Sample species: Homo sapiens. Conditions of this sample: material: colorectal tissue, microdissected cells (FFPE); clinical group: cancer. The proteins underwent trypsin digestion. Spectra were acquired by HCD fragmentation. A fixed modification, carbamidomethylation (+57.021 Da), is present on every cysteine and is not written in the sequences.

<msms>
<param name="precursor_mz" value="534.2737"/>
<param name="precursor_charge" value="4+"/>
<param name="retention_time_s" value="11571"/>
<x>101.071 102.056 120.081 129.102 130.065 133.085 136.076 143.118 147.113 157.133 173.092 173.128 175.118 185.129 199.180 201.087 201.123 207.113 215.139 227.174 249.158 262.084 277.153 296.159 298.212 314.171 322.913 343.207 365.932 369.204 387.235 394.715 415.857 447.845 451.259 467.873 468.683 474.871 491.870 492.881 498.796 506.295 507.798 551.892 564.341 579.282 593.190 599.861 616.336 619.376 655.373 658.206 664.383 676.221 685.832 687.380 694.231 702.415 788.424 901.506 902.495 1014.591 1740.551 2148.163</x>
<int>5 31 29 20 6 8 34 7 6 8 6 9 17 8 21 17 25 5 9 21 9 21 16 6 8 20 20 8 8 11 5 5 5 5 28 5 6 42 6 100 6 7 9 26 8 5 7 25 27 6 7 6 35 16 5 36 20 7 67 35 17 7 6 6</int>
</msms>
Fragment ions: imm E = 102.056, y1-H2O = 129.102, y1 = 147.113, b2 = 262.084, int(LEA-H2O) = 296.159, int(ALL) = 298.212, int(LEA) = 314.171, y7^2 = 394.715, y8^2 = 451.259, y9-H2O^2 = 498.796, y9^2 = 507.798, y10^2 = 564.341, b5 = 593.190, y11^2 = 599.861, y5 = 616.336, y12-H2O^2 = 655.373, y12^2 = 664.383, b6-H2O = 676.221, y6 = 687.380, b6 = 694.231, y7 = 788.424, y8 = 901.506, y9 = 1014.591
Best hit: TCESDTLEALLLTASERPK
Probability correct: 99%
Elemental formula: C89H152N24O34S; Precursor mass error: +1.6 ppm; Bonds covered: 12 of 18; From protein: UDP-glucose:glycoprotein glucosyltransferase 1 (UGGT1, Q9NYU2); Residues the ladder does not order: T1-C2, E3-D5, S15-P18